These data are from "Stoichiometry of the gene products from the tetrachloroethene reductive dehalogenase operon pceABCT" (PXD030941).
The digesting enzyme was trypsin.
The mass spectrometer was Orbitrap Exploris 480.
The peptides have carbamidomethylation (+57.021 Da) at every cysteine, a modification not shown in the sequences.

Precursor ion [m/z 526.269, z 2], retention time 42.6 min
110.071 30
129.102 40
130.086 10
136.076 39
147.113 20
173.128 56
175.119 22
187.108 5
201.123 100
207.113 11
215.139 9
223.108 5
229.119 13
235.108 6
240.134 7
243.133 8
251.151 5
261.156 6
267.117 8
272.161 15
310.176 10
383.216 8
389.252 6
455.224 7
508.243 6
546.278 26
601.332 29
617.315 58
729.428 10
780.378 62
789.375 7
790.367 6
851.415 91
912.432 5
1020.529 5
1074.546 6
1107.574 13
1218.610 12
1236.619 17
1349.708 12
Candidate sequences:
1) SLAYAYAHR, very high, 99%
Modified residues: none | Chemical formula: C48H70N14O13 | Calculated mass: 1050.5247 Da | Bonds covered: 6 of 8 | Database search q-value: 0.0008 | Measured neutral mass: 1050.523 Da | Residues whose order the peaks leave open: S1-L2, A7-H8
Ion assignments: Imm-H = 110.071, Imm-Y = 136.076, a2 = 173.128, y1 = 175.119, b2 = 201.123, int AY-CO = 207.113, int AY = 235.108, b3 = 272.161, y3 = 383.216, y4 = 546.278, y5 = 617.315, y6 = 780.378, y7 = 851.415